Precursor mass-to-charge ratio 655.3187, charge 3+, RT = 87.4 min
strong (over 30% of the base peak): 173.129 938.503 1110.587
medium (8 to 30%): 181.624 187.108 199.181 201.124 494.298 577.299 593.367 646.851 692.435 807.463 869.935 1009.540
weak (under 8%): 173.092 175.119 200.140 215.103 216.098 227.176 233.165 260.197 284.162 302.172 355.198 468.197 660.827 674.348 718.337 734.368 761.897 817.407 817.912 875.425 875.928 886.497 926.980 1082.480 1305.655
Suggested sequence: DVDSEISDLETEIENKK, tentative
Measured neutral mass: 1962.934 Da
Assigned peaks: 1305.655 = y11, 817.912 = y14++, 875.425 = y15++, 215.103 = b2, 187.108 = a2, 875.928 = y15++ iso1
Probably mixed in: TVTAMDVVYALK (2+), giving 201.124 = b2, 260.197 = y2, 302.172 = b3, 494.298 = y4, 593.367 = y5, 692.435 = y6, 807.463 = y7, 817.407 = b8, 938.503 = y8, 1009.540 = y9, 1110.587 = y10

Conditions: Sampled organism(s): Cricetulus griseus. Sample conditions: strain: CHO-K1GS (non-antibody producing); material: cell pellet; medium: CD FortiCHO with 4 mM L-glutamine; treatment: cycloheximide before harvest; dose: 100 µg/ml for 5 min; time: 96 h (exponential phase). Digestion of the proteins employed trypsin. Acquisition details: instrument Orbitrap Eclipse, fragmentation HCD.